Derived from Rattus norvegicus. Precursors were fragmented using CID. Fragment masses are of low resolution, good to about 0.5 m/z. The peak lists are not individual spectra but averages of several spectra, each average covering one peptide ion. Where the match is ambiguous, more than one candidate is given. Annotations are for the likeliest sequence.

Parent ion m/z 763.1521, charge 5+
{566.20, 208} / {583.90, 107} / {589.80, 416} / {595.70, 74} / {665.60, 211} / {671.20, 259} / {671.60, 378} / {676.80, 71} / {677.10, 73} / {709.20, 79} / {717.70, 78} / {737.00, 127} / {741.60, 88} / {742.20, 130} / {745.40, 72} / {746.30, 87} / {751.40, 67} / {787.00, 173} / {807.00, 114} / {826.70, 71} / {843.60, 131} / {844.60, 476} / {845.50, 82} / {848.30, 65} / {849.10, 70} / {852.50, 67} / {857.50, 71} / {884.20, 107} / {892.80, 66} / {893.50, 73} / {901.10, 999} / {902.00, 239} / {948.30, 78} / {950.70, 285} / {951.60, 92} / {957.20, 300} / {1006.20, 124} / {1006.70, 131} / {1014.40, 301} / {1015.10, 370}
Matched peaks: 787.00 y13^2 | 844.60 y14^2 +D | 901.10 y15^2 +L | 950.70 y16^2 +V | 1014.40 y17^2 +Q | 807.00 b13^2 | 857.50 b14^2 +T | 957.20 b16^2 +AQ | 1006.70 b17^2 +V
Potential peptides: {"QGWERPGWFNPQETAQVLDYDYYGAYGHQAHK": "highly likely"}
Mods: none
Chemical formula: C175H235N47O51
Calculated monoisotopic mass: 3810.7240 Da
Bonds covered: 7 of 31
Source protein: Sarcosine dehydrogenase, mitochondrial (Sardh, Q64380)
Residues: 504-535
Residues the ladder does not order: Q1-E13, Y20-K32